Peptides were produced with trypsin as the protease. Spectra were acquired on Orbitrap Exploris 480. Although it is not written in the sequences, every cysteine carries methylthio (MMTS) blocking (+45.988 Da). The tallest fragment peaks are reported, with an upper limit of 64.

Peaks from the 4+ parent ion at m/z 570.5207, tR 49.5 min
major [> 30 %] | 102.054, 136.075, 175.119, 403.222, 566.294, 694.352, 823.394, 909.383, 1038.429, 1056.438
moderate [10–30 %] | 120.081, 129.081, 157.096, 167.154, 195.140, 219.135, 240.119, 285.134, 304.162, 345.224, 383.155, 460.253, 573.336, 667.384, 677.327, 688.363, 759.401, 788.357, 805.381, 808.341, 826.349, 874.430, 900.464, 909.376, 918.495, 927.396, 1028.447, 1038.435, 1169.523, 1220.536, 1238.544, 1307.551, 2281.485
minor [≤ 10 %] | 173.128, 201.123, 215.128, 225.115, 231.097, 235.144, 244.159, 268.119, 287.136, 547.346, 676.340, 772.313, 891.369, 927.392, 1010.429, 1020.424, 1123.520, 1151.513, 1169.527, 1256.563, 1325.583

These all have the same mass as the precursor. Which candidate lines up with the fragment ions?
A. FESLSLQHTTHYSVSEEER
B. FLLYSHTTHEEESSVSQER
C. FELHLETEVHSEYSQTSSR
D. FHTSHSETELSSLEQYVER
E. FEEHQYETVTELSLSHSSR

Which one? D, FHTSHSETELSSLEQYVER. A count of matched b and y ions gives 2 for A, 2 for B, 1 for C, 11 for D and 2 for E.

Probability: 99%
Peak identities:
102.054 → immonium E
120.081 → immonium F
136.075 → immonium Y
173.128 → int LS-CO
175.119 → y1
201.123 → int LS
231.097 → int ET
285.134 → b2
287.136 → y2-NH3
304.162 → y2
566.294 → y4
676.340 → y5-H2O
677.327 → y5-NH3
694.352 → y5
805.381 → y6-H2O
808.341 → b7-H2O
823.394 → y6
826.349 → b7
909.383 → b8-H2O
927.396 → b8
1028.447 → a9
1038.429 → b9-H2O
1056.438 → b9
1151.513 → b10-H2O
1169.523 → b10
1238.544 → b11-H2O
1256.563 → b11
1325.583 → b12-H2O